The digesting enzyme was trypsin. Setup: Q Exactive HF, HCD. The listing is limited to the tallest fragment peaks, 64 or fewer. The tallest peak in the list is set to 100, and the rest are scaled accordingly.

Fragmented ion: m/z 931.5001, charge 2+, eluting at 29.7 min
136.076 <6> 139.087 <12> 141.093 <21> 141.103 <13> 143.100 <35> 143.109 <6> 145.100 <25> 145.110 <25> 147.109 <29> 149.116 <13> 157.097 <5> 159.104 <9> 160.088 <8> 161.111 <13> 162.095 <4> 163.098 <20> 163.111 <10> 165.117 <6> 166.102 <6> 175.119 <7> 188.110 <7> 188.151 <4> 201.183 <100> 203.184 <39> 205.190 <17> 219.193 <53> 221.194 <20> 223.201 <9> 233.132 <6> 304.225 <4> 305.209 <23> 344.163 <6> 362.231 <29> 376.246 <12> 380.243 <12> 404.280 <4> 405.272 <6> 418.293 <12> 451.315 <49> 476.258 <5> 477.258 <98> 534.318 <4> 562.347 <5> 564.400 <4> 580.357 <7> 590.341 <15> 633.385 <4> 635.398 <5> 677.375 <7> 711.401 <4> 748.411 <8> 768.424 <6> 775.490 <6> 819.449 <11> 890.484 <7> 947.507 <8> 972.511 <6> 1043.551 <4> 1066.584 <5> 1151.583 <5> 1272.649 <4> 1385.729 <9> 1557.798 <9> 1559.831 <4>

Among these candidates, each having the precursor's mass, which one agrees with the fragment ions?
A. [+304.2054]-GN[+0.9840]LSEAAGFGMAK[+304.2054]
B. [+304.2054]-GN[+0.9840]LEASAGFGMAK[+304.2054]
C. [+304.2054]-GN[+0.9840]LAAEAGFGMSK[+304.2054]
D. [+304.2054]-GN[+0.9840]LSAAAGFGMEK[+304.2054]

Choice D, [+304.2054]-GN[+0.9840]LSAAAGFGMEK[+304.2054].

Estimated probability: 0.99
Ions assigned:
ion	m/z
y1	451.32
y2	580.36
y3	711.40
y4	768.42
y6	972.51
y7	1043.55
y10	1272.65
y11	1385.73
b1	362.23
b2	477.26
b3	590.34
b4	677.38
b5	748.41
b6	819.45
b7	890.48
b8	947.51
b10	1151.58
a3	562.35
tag ion	305.21